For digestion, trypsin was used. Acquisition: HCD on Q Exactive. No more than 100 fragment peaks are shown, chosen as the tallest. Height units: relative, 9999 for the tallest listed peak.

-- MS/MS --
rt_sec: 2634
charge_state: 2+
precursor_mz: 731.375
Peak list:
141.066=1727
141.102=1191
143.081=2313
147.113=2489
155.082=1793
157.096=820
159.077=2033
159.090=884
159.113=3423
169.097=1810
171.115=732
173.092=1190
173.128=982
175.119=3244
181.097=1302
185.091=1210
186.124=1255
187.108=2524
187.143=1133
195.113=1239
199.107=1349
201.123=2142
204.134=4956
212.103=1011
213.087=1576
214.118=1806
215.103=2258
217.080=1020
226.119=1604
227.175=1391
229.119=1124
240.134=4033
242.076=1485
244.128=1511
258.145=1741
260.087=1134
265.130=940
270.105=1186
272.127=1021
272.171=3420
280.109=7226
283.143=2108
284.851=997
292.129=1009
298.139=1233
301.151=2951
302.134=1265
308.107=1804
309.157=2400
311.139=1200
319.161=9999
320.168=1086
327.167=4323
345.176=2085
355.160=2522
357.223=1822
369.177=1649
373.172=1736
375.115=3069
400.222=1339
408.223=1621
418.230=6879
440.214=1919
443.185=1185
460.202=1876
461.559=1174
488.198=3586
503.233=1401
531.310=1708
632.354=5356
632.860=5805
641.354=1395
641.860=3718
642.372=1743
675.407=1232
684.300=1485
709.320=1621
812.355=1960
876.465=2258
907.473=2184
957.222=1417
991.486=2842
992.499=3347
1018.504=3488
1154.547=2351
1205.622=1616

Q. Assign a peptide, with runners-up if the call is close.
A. GTVSVDGSDLIVN(deam)GK
Confidence in the match: 99%

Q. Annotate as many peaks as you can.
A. 141.07 b2-H2O, 147.11 y1, 159.08 b2, 186.12 y2-H2O, 187.11 y2-NH3, 204.13 y2, 240.13 b3-H2O, 242.08 internal DGS-H2O, 258.15 b3, 260.09 internal DGS, 272.13 internal VDG, 301.15 y3-H2O, 302.13 y3-NH3, 319.16 y3, 327.17 b4-H2O, 345.18 b4, 373.17 internal GSDL, 375.12 internal DGSD, 400.22 y4-H2O, 418.23 y4, 531.31 y5, 1018.50 y10

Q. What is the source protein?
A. Glyceraldehyde-3-phosphate dehydrogenase (MMYC01_202119, G0Z838), residues 57 to 71.

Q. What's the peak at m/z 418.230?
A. At m/z 418.230: y4, corresponding to the last 4 residues (VNGK), charge 1+.

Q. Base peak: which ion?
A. The peak at m/z 319.161 is assigned to y3, which represents the last 3 residues (NGK), charge 1+.